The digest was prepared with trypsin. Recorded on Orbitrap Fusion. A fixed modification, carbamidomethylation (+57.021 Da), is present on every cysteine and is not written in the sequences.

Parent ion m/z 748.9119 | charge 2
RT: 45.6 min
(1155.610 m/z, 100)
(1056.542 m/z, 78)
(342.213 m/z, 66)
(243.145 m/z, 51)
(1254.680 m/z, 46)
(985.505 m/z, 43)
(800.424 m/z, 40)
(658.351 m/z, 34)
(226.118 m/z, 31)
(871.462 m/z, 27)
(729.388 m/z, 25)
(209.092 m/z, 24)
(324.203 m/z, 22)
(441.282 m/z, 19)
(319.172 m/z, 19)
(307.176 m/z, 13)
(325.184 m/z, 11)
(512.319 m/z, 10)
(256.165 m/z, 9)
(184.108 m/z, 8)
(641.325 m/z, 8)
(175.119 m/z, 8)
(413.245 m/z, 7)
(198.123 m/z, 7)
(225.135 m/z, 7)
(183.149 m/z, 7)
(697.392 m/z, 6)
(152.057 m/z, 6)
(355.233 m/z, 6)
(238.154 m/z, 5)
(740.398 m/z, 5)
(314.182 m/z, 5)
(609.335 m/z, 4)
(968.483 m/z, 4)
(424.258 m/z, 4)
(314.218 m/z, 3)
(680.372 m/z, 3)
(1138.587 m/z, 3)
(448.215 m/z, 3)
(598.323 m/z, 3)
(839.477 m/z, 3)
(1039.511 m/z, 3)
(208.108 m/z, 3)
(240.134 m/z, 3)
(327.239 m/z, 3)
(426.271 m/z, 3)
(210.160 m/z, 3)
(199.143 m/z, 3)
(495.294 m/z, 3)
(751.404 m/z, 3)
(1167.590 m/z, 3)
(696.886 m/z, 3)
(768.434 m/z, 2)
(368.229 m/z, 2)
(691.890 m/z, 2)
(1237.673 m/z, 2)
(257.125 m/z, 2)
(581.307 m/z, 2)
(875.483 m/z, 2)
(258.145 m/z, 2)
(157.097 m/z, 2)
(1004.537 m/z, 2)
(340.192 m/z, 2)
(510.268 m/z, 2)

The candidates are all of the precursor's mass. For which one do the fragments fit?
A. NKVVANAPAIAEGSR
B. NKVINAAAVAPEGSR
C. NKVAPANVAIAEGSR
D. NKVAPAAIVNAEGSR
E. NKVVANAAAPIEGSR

E - NKVVANAAAPIEGSR. Tally of matched b and y ions: 15 for A, 8 for B, 9 for C, 9 for D and 19 for E.

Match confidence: 0.99
Peak annotations:
mz,ion
1155.610,y12
1056.542,y11
342.213,b3
243.145,b2
1254.680,y13
985.505,y10
800.424,y8
658.351,y6
226.118,b2-NH3
871.462,y9
729.388,y7
324.203,b3-H2O
441.282,b4
319.172,y3
325.184,b3-NH3
512.319,b5
641.325,y6-NH3
175.119,y1
225.135,b2-H2O
697.392,b7
740.398,precursor-NH3++
609.335,b6-NH3
968.483,y10-NH3
424.258,b4-NH3
314.218,a3
680.372,b7-NH3
1138.587,y12-NH3
448.215,y4
839.477,b9
1039.511,y11-NH3
240.134,internal AAP
327.239,internal KVV
199.143,internal VV
495.294,b5-NH3
751.404,b8-NH3
768.434,b8
691.890,y14++
257.125,internal ANA